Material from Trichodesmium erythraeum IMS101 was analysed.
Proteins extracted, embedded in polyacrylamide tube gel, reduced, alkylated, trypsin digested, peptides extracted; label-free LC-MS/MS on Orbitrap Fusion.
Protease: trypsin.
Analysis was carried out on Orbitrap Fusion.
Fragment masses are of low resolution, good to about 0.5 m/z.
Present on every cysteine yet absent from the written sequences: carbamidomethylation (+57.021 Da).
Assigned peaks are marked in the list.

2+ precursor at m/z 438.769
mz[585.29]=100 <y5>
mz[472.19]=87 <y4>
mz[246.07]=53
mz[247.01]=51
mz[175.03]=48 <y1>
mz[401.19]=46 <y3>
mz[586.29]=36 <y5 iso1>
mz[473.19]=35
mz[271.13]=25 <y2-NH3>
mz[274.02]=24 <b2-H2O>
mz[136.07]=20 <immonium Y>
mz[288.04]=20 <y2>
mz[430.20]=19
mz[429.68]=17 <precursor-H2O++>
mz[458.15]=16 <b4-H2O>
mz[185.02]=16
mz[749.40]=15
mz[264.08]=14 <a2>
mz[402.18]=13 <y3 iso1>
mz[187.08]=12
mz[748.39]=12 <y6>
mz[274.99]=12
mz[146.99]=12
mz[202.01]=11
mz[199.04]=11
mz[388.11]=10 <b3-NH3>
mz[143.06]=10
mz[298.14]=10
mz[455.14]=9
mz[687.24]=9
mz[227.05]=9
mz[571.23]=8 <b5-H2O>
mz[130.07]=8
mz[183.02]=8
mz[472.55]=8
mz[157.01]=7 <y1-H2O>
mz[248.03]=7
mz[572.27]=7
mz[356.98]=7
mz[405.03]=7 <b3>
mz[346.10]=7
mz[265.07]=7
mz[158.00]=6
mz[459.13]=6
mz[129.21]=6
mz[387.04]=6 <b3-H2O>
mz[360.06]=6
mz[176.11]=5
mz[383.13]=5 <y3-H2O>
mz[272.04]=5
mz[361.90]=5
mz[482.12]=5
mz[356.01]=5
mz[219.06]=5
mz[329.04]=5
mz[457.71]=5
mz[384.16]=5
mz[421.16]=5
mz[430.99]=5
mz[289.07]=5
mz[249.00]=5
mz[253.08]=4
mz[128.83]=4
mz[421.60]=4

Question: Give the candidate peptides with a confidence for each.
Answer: QYLALLR
Match confidence: 0.99

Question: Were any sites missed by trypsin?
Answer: Count: 0.

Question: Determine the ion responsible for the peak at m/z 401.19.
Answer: You are looking at y3 at m/z 401.19, which corresponds to the last 3 residues (LLR), charge 1+.

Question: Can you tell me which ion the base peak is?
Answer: The identity of the m/z 585.29 peak is y5: the last 5 residues (LALLR), charge 1+.

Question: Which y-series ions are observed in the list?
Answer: y1, y2, y3, y4, y5 and y6.